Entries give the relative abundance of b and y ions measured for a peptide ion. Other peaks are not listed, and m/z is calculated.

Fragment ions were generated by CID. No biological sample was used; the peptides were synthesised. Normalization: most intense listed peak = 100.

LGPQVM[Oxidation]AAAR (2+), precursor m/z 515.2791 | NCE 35
171.113 (1) [b2],
175.119 (1) [y1],
246.156 (2) [y2],
268.136 (1) [y5++],
268.166 (1) [b3],
317.193 (2) [y3],
388.230 (4) [y4],
396.224 (2) [b4],
430.226 (100) [y8++],
458.737 (17) [y9++],
495.293 (4) [b5],
535.266 (10) [y5],
634.334 (8) [y6],
642.328 (2) [b6],
713.365 (1) [b7],
762.393 (2) [y7],
784.402 (2) [b8],
855.439 (1) [b9],
859.445 (2) [y8],
916.467 (1) [y9]

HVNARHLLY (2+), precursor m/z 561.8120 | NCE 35
182.081 (41) [y1],
237.135 (1) [b2],
273.158 (1) [y4++],
295.165 (12) [y2],
351.178 (2) [b3],
351.208 (2) [y5++],
358.191 (2) [b6++],
386.727 (2) [y6++],
408.249 (7) [y3],
422.215 (3) [b4],
471.275 (100) [b8++],
493.283 (3) [y8++],
545.308 (30) [y4],
578.316 (1) [b5],
701.409 (3) [y5],
715.375 (12) [b6],
772.446 (1) [y6],
828.459 (17) [b7],
886.489 (2) [y7],
941.543 (62) [b8],
985.558 (1) [y8]

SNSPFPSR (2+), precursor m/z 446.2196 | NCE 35
175.119 (2) [y1],
202.082 (44) [b2],
253.640 (1) [y4++],
262.151 (2) [y2],
289.114 (39) [b3],
302.166 (10) [y5++],
345.682 (36) [y6++],
359.204 (27) [y3],
386.167 (1) [b4],
402.704 (1) [y7++],
506.272 (7) [y4],
533.235 (10) [b5],
603.325 (100) [y5],
630.288 (1) [b6],
690.357 (48) [y6],
717.320 (1) [b7],
804.400 (1) [y7]

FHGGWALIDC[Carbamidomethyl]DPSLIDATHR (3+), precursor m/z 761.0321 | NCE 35
242.635 (1) [y4++],
285.135 (14) [b2],
293.132 (1) [b5++],
300.148 (2) [y5++],
312.178 (2) [y2],
328.651 (1) [b6++],
342.156 (3) [b3],
356.690 (2) [y6++],
385.193 (2) [b7++],
399.178 (1) [b4],
413.226 (7) [y3],
413.233 (7) [y7++],
441.735 (2) [b8++],
456.749 (2) [y8++],
484.263 (13) [y4],
499.248 (1) [b9++],
505.275 (72) [y9++],
562.788 (4) [y10++],
579.263 (2) [b10++],
585.257 (6) [b5],
599.290 (28) [y5],
636.777 (2) [b11++],
642.804 (13) [y11++],
656.294 (9) [b6],
685.303 (2) [b12++],
700.317 (13) [y12++],
712.374 (39) [y6],
728.819 (6) [b13++],
756.859 (1) [y13++],
769.378 (11) [b7],
785.361 (5) [b14++],
813.401 (9) [y14++],
825.458 (7) [y7],
841.903 (3) [b15++],
848.920 (8) [y15++],
882.462 (14) [b8],
899.417 (5) [b16++],
912.490 (7) [y8],
934.935 (2) [b17++],
941.959 (6) [y16++],
985.459 (2) [b18++],
997.489 (8) [b9],
998.981 (100) [y18++],
1009.543 (29) [y9],
1053.989 (5) [b19++],
1067.510 (1) [y19++],
1124.569 (5) [y10],
1157.520 (3) [b10],
1272.547 (21) [b11],
1284.600 (2) [y11],
1369.599 (1) [b12],
1399.627 (4) [y12],
1456.631 (1) [b13],
1512.711 (1) [y13],
1569.715 (1) [b14],
1625.795 (1) [y14],
1682.800 (1) [b15],
1696.832 (1) [y15],
1797.827 (1) [b16]

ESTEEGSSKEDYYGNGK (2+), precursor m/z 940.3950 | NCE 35
318.130 (8) [b3],
318.177 (8) [y3],
375.199 (25) [y4],
447.172 (2) [b4],
532.723 (1) [b10++],
537.249 (1) [y9++],
538.262 (33) [y5],
576.215 (3) [b5],
580.765 (2) [y10++],
590.236 (1) [b11++],
633.236 (2) [b6],
652.791 (27) [y12++],
701.325 (100) [y6],
717.313 (44) [y13++],
720.268 (4) [b7],
753.299 (5) [b13++],
781.810 (21) [b14++],
781.834 (21) [y14++],
807.300 (6) [b8],
816.352 (43) [y7],
832.358 (52) [y15++],
838.832 (4) [b15++],
867.342 (12) [b16++],
875.874 (68) [y16++],
945.395 (10) [y8],
1064.438 (14) [b10],
1073.490 (25) [y9],
1160.522 (49) [y10],
1179.465 (68) [b11],
1247.554 (26) [y11],
1304.575 (75) [y12],
1342.528 (17) [b12],
1433.618 (26) [y13],
1505.591 (15) [b13],
1562.613 (7) [b14],
1562.661 (7) [y14],
1663.708 (2) [y15],
1676.656 (8) [b15],
1733.677 (5) [b16]

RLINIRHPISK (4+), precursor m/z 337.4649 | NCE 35
147.113 (2) [y1],
174.118 (1) [y3++],
192.142 (1) [b3++],
222.644 (100) [y4++],
234.145 (9) [y2],
249.163 (1) [b4++],
256.173 (1) [b6+++],
270.192 (3) [b2],
284.180 (1) [y7+++],
291.174 (1) [y5++],
301.859 (18) [b7+++],
305.705 (1) [b5++],
322.194 (1) [y8+++],
334.210 (1) [b8+++],
347.229 (8) [y3],
359.889 (1) [y9+++],
369.224 (1) [y6++],
371.905 (3) [b9+++],
383.756 (15) [b6++],
397.584 (1) [y10+++],
400.916 (4) [b10+++],
425.767 (2) [y7++],
444.282 (13) [y4],
452.285 (68) [b7++],
482.788 (2) [y8++],
497.319 (1) [b4],
500.812 (1) [b8++],
539.330 (1) [y9++],
557.354 (1) [b9++],
581.341 (1) [y5],
595.872 (1) [y10++],
600.870 (1) [b10++],
610.404 (1) [b5],
737.442 (1) [y6],
766.505 (1) [b6]

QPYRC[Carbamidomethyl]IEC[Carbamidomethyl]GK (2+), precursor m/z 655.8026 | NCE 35
204.134 (10) [y2],
226.119 (4) [b2],
364.165 (71) [y3],
389.182 (9) [b3],
493.208 (16) [y4],
543.247 (16) [y8++],
545.283 (8) [b4],
582.750 (100) [b9++],
591.773 (55) [y9++],
606.292 (19) [y5],
705.314 (1) [b5],
766.322 (11) [y6],
818.398 (11) [b6],
922.423 (8) [y7],
947.440 (35) [b7],
1085.487 (11) [y8],
1107.471 (4) [b8],
1164.492 (17) [b9],
1182.539 (8) [y9]

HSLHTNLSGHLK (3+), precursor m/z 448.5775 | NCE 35
147.113 (14) [y1],
199.132 (1) [y3++],
225.098 (15) [b2],
238.124 (21) [b4++],
260.197 (21) [y2],
271.158 (4) [y5++],
288.648 (36) [b5++],
327.700 (15) [y6++],
338.182 (12) [b3],
345.670 (96) [b6++],
384.722 (15) [y7++],
397.256 (4) [y3],
402.212 (62) [b7++],
435.246 (82) [y8++],
454.277 (15) [y4],
474.238 (4) [b9++],
475.241 (49) [b4],
503.775 (7) [y9++],
541.309 (99) [y5],
542.768 (99) [b10++],
560.317 (15) [y10++],
576.289 (20) [b5],
599.310 (100) [b11++],
603.833 (66) [y11++],
654.393 (64) [y6],
690.332 (5) [b6],
768.436 (35) [y7],
803.416 (1) [b7],
869.484 (10) [y8],
890.448 (2) [b8],
947.469 (6) [b9],
1006.543 (1) [y9],
1084.528 (1) [b10]

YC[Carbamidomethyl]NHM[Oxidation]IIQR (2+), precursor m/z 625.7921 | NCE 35
175.119 (1) [y1],
265.176 (2) [y4++],
288.105 (1) [b4++],
303.178 (36) [y2],
324.101 (37) [b2],
407.224 (33) [y6++],
416.262 (67) [y3],
438.144 (10) [b3],
464.245 (45) [y7++],
474.707 (2) [b7++],
529.346 (66) [y4],
544.260 (43) [y8++],
575.203 (50) [b4],
676.381 (76) [y5],
722.238 (32) [b5],
813.440 (70) [y6],
835.323 (32) [b6],
927.483 (100) [y7],
948.407 (41) [b7],
1076.465 (28) [b8],
1087.514 (7) [y8]

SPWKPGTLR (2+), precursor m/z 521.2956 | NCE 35
175.119 (2) [y1],
185.092 (2) [b2],
250.137 (1) [b4++],
272.166 (1) [y5++],
288.203 (1) [y2],
327.174 (1) [b6++],
336.214 (3) [y6++],
371.171 (15) [b3],
389.251 (1) [y3],
429.253 (21) [y7++],
434.240 (1) [b8++],
446.272 (3) [y4],
477.780 (14) [y8++],
499.266 (16) [b4],
543.325 (100) [y5],
596.319 (5) [b5],
653.341 (1) [b6],
671.420 (24) [y6],
754.388 (1) [b7],
857.499 (10) [y7],
867.472 (5) [b8],
954.552 (1) [y8]

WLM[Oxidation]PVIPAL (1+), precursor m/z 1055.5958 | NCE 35
300.171 (1) [b2],
300.192 (1) [y3],
413.276 (2) [y4],
447.206 (4) [b3],
512.344 (1) [y5],
544.259 (1) [b4],
609.397 (25) [y6],
643.327 (11) [b5],
756.411 (100) [b6],
756.432 (100) [y7],
853.464 (2) [b7],
869.516 (1) [y8],
924.501 (13) [b8]

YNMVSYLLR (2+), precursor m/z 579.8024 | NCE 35
175.119 (2) [y1],
278.114 (42) [b2],
288.203 (7) [y2],
326.195 (1) [y5++],
375.729 (1) [y6++],
401.287 (8) [y3],
409.154 (29) [b3],
441.249 (3) [y7++],
498.271 (1) [y8++],
508.222 (26) [b4],
564.350 (19) [y4],
595.254 (3) [b5],
651.382 (100) [y5],
750.451 (57) [y6],
758.318 (2) [b6],
871.402 (3) [b7],
881.491 (59) [y7],
984.486 (3) [b8],
995.534 (4) [y8]

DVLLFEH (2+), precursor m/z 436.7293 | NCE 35
156.077 (10) [y1],
215.103 (45) [b2],
273.140 (1) [y4++],
285.119 (3) [y2],
328.187 (33) [b3],
329.682 (8) [y5++],
379.216 (1) [y6++],
432.188 (1) [y3],
441.271 (3) [b4],
545.272 (42) [y4],
588.339 (2) [b5],
658.356 (100) [y5],
717.382 (1) [b6],
757.424 (1) [y6]

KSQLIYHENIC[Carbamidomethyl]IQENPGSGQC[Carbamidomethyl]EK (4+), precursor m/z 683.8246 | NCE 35
216.134 (1) [b2],
229.142 (1) [b4++],
276.155 (2) [y2],
282.626 (1) [y4++],
311.137 (1) [y5++],
344.193 (1) [b3],
354.653 (4) [y6++],
367.216 (2) [b6++],
383.163 (1) [y7++],
409.556 (2) [b10+++],
431.690 (74) [y8++],
435.745 (1) [b7++],
436.186 (8) [y3],
457.277 (3) [b4],
462.899 (5) [b11+++],
488.711 (13) [y9++],
500.594 (15) [b12+++],
543.280 (13) [b13+++],
553.233 (5) [y10++],
557.288 (4) [b9++],
564.245 (6) [y4],
570.361 (6) [b5],
586.294 (29) [b14+++],
613.830 (12) [b10++],
617.262 (7) [y11++],
621.266 (21) [y5],
624.309 (21) [b15+++],
656.660 (23) [b16+++],
667.291 (10) [y17+++],
675.667 (49) [b17+++],
693.845 (21) [b11++],
704.677 (9) [b18+++],
708.298 (19) [y6],
721.646 (2) [y18+++],
733.424 (2) [b6],
750.387 (59) [b12++],
759.341 (6) [y19+++],
765.320 (17) [y7],
766.371 (10) [b20+++],
810.361 (4) [y14++],
814.417 (59) [b13++],
839.721 (3) [y21+++],
862.372 (54) [y8],
862.729 (54) [b22+++],
867.383 (2) [y15++],
868.732 (6) [y22+++],
870.483 (6) [b7],
878.938 (42) [b14++],
935.959 (100) [b15++],
976.415 (8) [y9],
984.486 (1) [b16++],
999.526 (2) [b8],
1000.433 (1) [y17++],
1056.513 (1) [b18++],
1105.458 (3) [y10],
1113.569 (1) [b9],
1138.507 (1) [y19++],
1149.053 (1) [b20++]